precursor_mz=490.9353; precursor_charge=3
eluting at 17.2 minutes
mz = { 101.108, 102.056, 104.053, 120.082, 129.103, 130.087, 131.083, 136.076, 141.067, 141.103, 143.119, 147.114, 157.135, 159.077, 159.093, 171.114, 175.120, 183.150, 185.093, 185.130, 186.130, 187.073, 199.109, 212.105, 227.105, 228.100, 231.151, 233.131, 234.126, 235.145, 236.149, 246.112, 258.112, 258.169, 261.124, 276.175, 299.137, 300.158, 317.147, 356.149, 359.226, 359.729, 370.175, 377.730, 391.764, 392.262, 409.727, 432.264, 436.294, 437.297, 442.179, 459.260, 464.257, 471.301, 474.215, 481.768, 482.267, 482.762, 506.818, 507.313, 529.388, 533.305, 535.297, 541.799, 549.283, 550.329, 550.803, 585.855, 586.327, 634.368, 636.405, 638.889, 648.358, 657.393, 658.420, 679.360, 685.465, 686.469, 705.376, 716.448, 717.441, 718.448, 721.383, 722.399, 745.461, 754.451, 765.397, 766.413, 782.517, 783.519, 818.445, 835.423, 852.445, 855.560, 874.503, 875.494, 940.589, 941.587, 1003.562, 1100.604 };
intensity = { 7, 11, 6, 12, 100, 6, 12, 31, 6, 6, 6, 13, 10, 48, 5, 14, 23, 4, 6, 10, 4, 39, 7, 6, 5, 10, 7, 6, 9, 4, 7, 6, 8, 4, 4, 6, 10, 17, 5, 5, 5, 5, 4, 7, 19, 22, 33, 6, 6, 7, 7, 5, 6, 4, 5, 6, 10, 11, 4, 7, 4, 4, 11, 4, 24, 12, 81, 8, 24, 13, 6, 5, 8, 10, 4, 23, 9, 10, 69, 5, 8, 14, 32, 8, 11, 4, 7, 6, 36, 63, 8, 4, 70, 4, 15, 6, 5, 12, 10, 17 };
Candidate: IGEAPEESEILKR
How sure: 99%
PTMs: none
Molecular formula: C63H107N17O23
Calculated mass: 1469.7726 Da
Error: +7.8 ppm
Matched intensity: 20%
Source protein: Citramalate synthase (DEACI_0065, A0A8S0VVG6)
Location: 140-152
Protein's organism: Acididesulfobacillus acetoxydans
Measured neutral mass: 1469.784 Da
Annotation:
101.11 imm K
102.06 imm E
143.12 a2
171.11 b2
175.12 y1
300.16 b3
529.39 y4
541.80 y9-H2O++
550.80 y9++
586.33 y10++
658.42 y5
679.36 y12++
745.46 y6
874.50 y7
1003.56 y8
1100.60 y9
Apparently also in the isolation window: KFGVGVSMR, 2+, precursor 490.77. Ions: b4 432.26, y5 549.28, y6 648.36, y7 705.38, y8 852.45

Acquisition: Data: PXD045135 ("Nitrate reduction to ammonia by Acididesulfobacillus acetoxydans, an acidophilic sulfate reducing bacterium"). The material is from Acididesulfobacillus acetoxydans. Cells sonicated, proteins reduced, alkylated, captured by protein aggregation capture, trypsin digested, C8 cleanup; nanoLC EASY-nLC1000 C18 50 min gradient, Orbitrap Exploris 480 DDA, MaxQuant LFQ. Sample conditions: strain: DSM 29876; material: cells; medium: anoxic basal medium with glycerol and yeast extract; time: mid-exponential phase; treatment: sulfate as electron acceptor (20 mM sulfate). The peptides come from proteins digested with trypsin. Setup: Orbitrap Exploris 480, HCD.